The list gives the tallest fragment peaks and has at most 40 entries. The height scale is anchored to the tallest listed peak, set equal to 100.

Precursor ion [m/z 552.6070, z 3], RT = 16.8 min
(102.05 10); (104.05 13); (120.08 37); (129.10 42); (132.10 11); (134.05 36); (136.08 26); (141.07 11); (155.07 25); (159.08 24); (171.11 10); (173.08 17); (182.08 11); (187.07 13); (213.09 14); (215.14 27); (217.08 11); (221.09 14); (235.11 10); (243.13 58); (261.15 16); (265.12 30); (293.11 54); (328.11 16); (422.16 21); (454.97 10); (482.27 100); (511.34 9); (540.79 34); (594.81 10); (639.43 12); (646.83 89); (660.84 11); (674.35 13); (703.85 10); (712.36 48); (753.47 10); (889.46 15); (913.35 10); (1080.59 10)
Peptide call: RQILKNPDDPDMVD (high, 99%)
Modified residues: none
Formula: C69H114N20O25S
Calculated mass: 1654.7985 Da
Error: +0.4 ppm
Intensity explained: 30%
Bonds covered: 7 of 13
From protein: Filaggrin (FLG, P20930)
Taxon: Homo sapiens
Precursor neutral mass: 1654.799 Da
Order taken from the database: R1-L4, P7-D9, P10-D11
Fragment ions: 104.05 -> imm M | 134.05 -> y1+ | 328.11 -> int PDD | 511.34 -> b4+ | 540.79 -> b9++ | 639.43 -> b5+ | 646.83 -> b11++ | 703.85 -> b12-NH3++ | 712.36 -> b12++ | 753.47 -> b6+ | 1080.59 -> b9+

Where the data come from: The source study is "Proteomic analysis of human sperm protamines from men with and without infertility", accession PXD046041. The specimen is from Homo sapiens. Sample conditions: material: sperm; extract: acid-extracted protamines, gel bands of protamine 1 and 2. The protease used was chymotrypsin. Recorded on Orbitrap Fusion Lumos.